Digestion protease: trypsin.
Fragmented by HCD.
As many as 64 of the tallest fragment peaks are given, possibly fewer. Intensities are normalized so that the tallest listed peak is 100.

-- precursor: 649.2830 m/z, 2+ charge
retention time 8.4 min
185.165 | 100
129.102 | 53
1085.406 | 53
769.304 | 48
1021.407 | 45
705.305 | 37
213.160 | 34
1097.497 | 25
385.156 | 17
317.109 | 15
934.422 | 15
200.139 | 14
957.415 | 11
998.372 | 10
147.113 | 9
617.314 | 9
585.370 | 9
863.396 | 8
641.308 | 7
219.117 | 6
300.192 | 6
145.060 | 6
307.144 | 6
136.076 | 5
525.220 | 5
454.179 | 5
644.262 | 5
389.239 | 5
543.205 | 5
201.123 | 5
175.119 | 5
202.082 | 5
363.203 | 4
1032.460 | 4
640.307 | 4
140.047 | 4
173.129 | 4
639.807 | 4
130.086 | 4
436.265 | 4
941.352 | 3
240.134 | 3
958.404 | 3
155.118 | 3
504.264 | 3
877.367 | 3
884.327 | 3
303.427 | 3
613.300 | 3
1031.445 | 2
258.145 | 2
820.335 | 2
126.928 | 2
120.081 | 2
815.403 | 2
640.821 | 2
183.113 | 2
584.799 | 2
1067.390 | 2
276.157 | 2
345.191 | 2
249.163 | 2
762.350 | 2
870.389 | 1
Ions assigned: 147.113 -> y1; 307.144 -> y2; 454.179 -> y3; 525.220 -> y4; 769.304 -> y6; 385.156 -> y6^2+; 884.327 -> y7; 941.352 -> y8; 998.372 -> y9; 1085.406 -> y10; 543.205 -> y10^2+; 213.160 -> b2; 300.192 -> b3; 129.102 -> y1-H2O; 130.086 -> y1-NH3; 705.305 -> y6-CH4SO; 820.335 -> y7-CH4SO; 1021.407 -> y10-CH4SO; 1067.390 -> y10-H2O; 185.165 -> a2; 145.060 -> internal-SG; 173.129 -> internal-LS-CO; 183.113 -> internal-LS-H2O; 201.123 -> internal-LS; 202.082 -> internal-SGG; 240.134 -> internal-LSG-H2O; 258.145 -> internal-LSG; 317.109 -> internal-SGGD
Likeliest peptide: VLSGGDPM[Oxidation]AM[Oxidation]C[Carbamidomethyl]K
Reliability: very high
Not ruled out: -
Modifications: oxidation on M8, oxidation on M10 and carbamidomethylation on C11; Mass error: +0.2 ppm; Matched intensity: 72%; Bond coverage: 9 of 11; Precursor neutral mass: 1296.551 Da